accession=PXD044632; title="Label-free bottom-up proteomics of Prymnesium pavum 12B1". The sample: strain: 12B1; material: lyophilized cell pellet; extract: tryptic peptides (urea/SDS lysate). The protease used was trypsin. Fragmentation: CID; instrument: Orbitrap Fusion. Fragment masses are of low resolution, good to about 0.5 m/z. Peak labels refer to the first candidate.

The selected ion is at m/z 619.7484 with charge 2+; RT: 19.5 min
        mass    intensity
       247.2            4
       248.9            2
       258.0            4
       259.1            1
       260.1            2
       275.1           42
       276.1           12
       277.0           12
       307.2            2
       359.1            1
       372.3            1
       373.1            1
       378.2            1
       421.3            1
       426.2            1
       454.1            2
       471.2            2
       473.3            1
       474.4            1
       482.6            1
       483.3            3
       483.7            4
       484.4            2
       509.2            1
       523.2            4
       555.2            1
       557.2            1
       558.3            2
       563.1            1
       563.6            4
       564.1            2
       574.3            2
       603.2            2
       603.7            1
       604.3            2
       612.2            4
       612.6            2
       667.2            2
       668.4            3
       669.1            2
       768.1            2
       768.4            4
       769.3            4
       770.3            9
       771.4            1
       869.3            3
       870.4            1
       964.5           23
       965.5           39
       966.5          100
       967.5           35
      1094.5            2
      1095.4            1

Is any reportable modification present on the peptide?
Yes, this peptide has carbamidomethylation on C2, carbamidomethylation on C6 and carbamidomethylation on C9.

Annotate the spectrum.
275.1	b2
964.5	y8
768.4	y6
258.0	b2-NH3
247.2	a2
471.2	b4
667.2	y5
454.1	b4-NH3

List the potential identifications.
NC(cam)PVTC(cam)EAC(cam)K
How sure: almost certain
Other possibilities: none

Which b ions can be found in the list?
b2 and b4.